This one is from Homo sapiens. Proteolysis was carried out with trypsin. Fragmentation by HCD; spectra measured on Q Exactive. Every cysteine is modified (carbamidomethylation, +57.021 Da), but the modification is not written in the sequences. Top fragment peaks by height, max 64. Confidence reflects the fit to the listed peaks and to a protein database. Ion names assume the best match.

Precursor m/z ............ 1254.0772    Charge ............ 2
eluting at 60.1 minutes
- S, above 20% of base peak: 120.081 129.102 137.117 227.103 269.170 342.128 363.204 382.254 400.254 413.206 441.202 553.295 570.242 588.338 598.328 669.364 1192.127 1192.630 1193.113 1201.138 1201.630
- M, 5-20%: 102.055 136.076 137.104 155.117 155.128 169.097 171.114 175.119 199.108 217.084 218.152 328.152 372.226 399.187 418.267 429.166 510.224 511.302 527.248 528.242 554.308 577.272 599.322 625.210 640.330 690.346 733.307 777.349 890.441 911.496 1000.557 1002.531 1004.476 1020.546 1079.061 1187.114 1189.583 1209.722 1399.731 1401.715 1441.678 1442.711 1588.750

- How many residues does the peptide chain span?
  Residues: 21.

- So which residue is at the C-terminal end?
  That is lysine (K).

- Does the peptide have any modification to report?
  Yes. To be listed: a heavy SILAC label on K21.

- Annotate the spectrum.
  102.055: imm E
120.081: imm F
136.076: imm Y
137.117: y1-H2O
155.128: y1
169.097: b2-H2O
269.170: y2
342.128: int PED
382.254: y3
413.206: b4
510.224: b5-H2O
511.302: y4
570.242: int PEDVE
598.328: y5
669.364: y6
733.307: int PEDVEY
911.496: y8
1441.678: y12
1588.750: y13

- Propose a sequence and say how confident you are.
  VSPEDVEYFNCQQELASELNK(+8.01), 99%

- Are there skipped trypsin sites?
  No, none.